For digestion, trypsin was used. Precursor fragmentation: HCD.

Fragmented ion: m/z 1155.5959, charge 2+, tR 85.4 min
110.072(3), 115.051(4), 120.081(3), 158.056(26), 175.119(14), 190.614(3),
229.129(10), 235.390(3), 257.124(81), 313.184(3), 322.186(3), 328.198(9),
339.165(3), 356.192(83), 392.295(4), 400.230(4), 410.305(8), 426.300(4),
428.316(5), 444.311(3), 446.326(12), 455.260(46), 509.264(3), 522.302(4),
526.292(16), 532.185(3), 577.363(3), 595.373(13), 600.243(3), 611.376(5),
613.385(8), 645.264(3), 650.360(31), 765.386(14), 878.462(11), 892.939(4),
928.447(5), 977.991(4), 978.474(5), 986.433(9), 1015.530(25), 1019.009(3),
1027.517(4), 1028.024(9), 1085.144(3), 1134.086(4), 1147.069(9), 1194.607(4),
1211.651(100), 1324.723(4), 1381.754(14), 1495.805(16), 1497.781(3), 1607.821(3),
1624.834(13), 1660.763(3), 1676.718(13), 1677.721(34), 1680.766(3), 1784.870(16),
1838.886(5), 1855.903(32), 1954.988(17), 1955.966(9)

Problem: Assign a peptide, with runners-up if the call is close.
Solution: (+43.01)-NVVVAC(+57.02)ENGLPVHLDQSIFR (very likely, 90%)

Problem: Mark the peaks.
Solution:
| m/z | ion |
|---|---|
| 110.072 | Imm-H |
| 120.081 | Imm-F |
| 158.056 | b1 |
| 175.119 | y1 |
| 229.129 | a2 |
| 257.124 | b2 |
| 322.186 | y2 |
| 328.198 | a3 |
| 339.165 | b3-NH3 |
| 356.192 | b3 |
| 455.260 | b4 |
| 522.302 | y4 |
| 526.292 | b5 |
| 650.360 | y5 |
| 765.386 | y6 |
| 892.939 | y15++ |
| 977.991 | y17++ |
| 986.433 | b9 |
| 1015.530 | y8 |
| 1019.009 | y18-NH3++ |
| 1027.517 | y18++ |
| 1028.024 | y18++ 13C |
| 1147.069 | prec-NH3++ |
| 1211.651 | y10 |
| 1324.723 | y11 |
| 1381.754 | y12 |
| 1495.805 | y13 |
| 1607.821 | y14-NH3 |
| 1624.834 | y14 |
| 1784.870 | y15 |
| 1838.886 | y16-NH3 |
| 1855.903 | y16 |
| 1954.988 | y17 |

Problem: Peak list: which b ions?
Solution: b1, b2, b3, b4, b5 and b9.

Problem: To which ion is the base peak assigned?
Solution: Identity of m/z 1211.651: y10 - the last 10 residues (PVHLDQSIFR), charge 1+.

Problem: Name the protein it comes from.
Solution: Angiogenin (ANG, P03950), residues 126 to 145.